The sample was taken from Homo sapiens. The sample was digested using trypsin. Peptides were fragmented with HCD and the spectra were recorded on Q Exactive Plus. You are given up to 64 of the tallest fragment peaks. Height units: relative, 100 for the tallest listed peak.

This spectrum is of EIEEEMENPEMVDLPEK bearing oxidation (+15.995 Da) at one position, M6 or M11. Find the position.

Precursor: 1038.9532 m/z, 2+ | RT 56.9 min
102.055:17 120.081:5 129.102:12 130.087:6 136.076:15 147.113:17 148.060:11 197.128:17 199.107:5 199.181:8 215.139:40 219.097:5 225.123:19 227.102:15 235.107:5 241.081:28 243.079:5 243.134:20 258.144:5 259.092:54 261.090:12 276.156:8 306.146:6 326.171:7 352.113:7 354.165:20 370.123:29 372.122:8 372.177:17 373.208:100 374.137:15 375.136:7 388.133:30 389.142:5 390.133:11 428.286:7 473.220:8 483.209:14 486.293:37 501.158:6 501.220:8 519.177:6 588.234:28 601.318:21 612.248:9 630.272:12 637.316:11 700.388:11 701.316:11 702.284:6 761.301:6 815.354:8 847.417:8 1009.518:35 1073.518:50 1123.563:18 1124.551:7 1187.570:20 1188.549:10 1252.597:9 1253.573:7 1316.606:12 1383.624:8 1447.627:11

Take y9 at 1073.518, y10 at 1187.570 and y11 at 1316.606: this evidence fits M11 and not M6. M11 is the site: EIEEEMENPEM(+15.99)VDLPEK.

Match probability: 99%
Peak assignments: 102.06 [a1], 129.10 [y1-18], 130.09 [y1-17], 147.11 [y1], 199.11 [internal-PE-28], 215.14 [a2], 225.12 [b2-18], 227.10 [internal-PE], 241.08 [internal-EE-18], 243.08 [internal-EM-18], 243.13 [b2], 258.14 [y2-18], 259.09 [internal-EE], 261.09 [internal-EM], 276.16 [y2], 326.17 [internal-DLP], 354.17 [b3-18], 370.12 [internal-EEE-18], 372.12 [internal-EEM-18], 372.18 [b3], 373.21 [y3], 374.14 [internal-PEM(+15.99)], 375.14 [internal-MEN], 388.13 [internal-EEE], 390.13 [internal-EEM], 483.21 [b4-18], 486.29 [y4], 501.22 [b4], 519.18 [internal-EEEM], 588.23 [internal-PEM(+15.99)VD], 601.32 [y5], 612.25 [b5-18], 700.39 [y6], 701.32 [internal-PEM(+15.99)VDL], 761.30 [b6], 847.42 [y7], 1009.52 [y9-64], 1073.52 [y9], 1123.56 [y10-64], 1187.57 [y10], 1316.61 [y11]